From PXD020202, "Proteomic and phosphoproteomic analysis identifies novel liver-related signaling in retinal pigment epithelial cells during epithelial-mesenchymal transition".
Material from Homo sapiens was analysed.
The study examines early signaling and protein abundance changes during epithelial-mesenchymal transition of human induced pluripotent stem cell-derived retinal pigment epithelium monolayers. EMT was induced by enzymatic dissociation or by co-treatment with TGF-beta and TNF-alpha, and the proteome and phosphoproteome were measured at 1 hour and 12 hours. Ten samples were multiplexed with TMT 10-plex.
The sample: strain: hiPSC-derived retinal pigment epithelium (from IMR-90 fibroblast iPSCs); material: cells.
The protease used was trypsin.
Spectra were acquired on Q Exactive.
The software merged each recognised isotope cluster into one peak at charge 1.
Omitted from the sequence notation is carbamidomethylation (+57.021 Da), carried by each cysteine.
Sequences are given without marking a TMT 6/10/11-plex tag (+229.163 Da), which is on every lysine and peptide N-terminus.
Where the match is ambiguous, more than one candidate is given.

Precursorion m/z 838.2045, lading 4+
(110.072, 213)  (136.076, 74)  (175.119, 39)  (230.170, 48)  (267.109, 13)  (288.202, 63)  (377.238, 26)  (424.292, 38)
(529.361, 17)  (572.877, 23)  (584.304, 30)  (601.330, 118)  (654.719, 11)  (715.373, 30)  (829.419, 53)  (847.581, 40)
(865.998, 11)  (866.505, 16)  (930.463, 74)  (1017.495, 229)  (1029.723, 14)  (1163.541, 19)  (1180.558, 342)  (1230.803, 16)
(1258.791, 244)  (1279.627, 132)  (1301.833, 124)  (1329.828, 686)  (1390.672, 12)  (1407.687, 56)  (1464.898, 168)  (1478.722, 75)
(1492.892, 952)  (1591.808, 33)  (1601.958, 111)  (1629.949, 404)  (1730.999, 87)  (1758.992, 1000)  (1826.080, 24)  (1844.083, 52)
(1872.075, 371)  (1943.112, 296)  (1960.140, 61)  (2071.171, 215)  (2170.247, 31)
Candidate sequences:
1. FIKPLSNAYHELAQVYSTNNPSELR	99%
PTMs: only the fixed ones
Chemical formula: C146[13C]8H239N37[15N]2O44
Explained intensity: 98%
Bond coverage: 20 of 24
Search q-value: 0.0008
Protein: COP9 signalosome complex subunit 3 (COPS3, Q9UNS2)
Species: Homo sapiens
Fragment annotation: 1758.992 = b11 | 1492.892 = b9 | 1329.828 = b8 | 1629.949 = b10 | 1872.075 = b12 | 1180.558 = y10 | 1943.112 = b13 | 1258.791 = b7 | 1017.495 = y9 | 2071.171 = b14 | 110.072 = imm. H | 1464.898 = a9 | 1279.627 = y11 | 1301.833 = a8 | 601.330 = y5 | 1601.958 = a10 | 1730.999 = a11 | 1478.722 = y13 | 136.076 = imm. Y | 930.463 = y8 | 288.202 = y2 | 1407.687 = y12 | 829.419 = y7 | 1844.083 = a12 | 230.170 = whole tag | 847.581 = b3 | 175.119 = y1 | 424.292 = b3 2+ | 1591.808 = y14 | 2170.247 = b15 | 584.304 = y5-NH3 | 715.373 = y6 | 377.238 = b1 | 572.877 = b6 2+ | 1163.541 = y10-NH3 | 529.361 = b5 2+ | 1230.803 = a7 | 267.109 = HE internal